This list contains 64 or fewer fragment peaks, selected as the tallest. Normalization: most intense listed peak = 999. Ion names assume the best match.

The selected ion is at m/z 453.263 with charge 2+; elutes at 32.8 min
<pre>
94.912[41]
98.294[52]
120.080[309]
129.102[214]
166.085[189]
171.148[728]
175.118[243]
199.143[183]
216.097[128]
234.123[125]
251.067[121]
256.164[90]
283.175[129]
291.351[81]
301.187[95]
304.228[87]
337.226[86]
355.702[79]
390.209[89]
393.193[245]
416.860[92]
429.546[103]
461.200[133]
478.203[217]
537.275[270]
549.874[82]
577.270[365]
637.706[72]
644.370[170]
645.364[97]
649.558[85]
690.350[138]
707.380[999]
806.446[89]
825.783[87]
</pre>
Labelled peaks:
ion	m/z
y1 +R	175.118
y3 +SQ	390.209
y4 +F	537.275
y6 +GL	707.380
y7 +V	806.446
b2 +VV	199.143
b3 +G	256.164
y6-NH3	690.350
a2	171.148
int. SQ	216.097
F immonium	120.080
Peptide candidates:
1. VVGLFSQR | high
Mods: none
Elemental formula: C41H68N12O11
Explained intensity: 52%
Bond coverage: 6 of 7
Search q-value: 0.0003
Measured neutral mass: 904.511 Da
Order not shown by the fragments: S6-Q7

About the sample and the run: The proteins were cleaved with trypsin. Fragmentation: HCD; instrument: Orbitrap Fusion Lumos.